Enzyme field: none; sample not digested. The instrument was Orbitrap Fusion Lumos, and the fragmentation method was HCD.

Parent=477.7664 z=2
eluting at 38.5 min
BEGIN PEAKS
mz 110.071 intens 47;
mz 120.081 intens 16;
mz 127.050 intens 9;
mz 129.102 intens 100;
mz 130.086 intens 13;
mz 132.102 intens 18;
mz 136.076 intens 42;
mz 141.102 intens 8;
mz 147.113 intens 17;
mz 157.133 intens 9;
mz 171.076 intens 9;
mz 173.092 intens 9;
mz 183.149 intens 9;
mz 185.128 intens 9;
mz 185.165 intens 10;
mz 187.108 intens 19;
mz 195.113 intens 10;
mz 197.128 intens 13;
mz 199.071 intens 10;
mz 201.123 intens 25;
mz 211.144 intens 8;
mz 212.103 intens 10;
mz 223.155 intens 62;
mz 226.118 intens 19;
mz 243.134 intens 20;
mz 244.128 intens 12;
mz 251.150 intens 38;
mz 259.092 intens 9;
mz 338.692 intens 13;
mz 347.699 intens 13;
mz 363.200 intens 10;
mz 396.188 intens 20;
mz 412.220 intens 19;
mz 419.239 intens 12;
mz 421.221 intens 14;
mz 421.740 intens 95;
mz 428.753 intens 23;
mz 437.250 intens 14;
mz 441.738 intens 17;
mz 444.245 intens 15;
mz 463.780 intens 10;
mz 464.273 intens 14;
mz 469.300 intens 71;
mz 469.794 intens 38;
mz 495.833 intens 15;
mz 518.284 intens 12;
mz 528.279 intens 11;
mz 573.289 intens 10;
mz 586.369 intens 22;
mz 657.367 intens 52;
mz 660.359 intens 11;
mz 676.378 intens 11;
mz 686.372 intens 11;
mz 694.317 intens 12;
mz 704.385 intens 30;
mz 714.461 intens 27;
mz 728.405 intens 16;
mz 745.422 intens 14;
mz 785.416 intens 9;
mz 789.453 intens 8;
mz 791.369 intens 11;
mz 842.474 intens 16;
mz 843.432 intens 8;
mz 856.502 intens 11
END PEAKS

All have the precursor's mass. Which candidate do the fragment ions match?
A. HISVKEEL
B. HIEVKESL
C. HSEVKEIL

Best fit: A

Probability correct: 95%
Ions assigned: 132.102 is y1 | 518.284 is y4 | 704.385 is y6 | 251.150 is b2 | 437.250 is b4 | 347.699 is b6++ | 412.220 is b7++ | 243.134 is y2-H2O | 686.372 is y6-H2O | 419.239 is b4-H2O | 676.378 is b6-H2O | 338.692 is b6-H2O++ | 223.155 is a2 | 444.245 is internal-SVKE | 110.071 is imm(H)